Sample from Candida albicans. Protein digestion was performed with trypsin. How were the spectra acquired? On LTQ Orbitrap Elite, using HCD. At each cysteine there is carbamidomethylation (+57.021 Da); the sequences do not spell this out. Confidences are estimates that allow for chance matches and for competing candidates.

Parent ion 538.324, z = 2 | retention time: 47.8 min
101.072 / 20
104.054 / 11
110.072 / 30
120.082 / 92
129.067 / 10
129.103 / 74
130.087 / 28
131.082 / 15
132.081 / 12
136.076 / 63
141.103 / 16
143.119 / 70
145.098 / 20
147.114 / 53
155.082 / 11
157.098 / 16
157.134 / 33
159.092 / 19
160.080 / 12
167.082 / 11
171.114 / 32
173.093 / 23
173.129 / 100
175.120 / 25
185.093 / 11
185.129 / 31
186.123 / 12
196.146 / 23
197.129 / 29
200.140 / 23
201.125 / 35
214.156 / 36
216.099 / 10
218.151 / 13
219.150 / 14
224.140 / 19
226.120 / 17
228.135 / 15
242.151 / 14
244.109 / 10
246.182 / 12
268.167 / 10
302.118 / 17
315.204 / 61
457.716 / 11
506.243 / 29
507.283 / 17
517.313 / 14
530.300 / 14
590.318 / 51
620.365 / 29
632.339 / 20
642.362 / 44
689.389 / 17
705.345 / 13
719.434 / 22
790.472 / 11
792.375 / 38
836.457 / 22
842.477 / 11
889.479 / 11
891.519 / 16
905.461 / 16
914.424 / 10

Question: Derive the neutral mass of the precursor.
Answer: Multiplying (m/z − 1.00728) by 2 gives a neutral mass of 1074.633 Da.

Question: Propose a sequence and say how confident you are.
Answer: LATAVLSTTAK, 0.99

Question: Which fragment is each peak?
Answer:
mz,ion
129.103,y1-H2O+
130.087,y1-NH3+
147.114,y1+
157.134,a2+
185.129,b2+
200.140,y2-H2O+
201.125,y2-NH3+
218.151,y2+
268.167,b3-H2O+
507.283,y5+
620.365,y6+
719.434,y7+
790.472,y8+
891.519,y9+

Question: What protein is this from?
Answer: 26S proteasome regulatory subunit RPN2 (RPN2, Q5A3L0), residues 798 to 808.

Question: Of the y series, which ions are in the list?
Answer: y1, y2, y5, y6, y7, y8 and y9.

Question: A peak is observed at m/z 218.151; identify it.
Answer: That peak, m/z 218.151, is y2+: the last 2 residues (AK), charge 1+.

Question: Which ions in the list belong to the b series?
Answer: b2.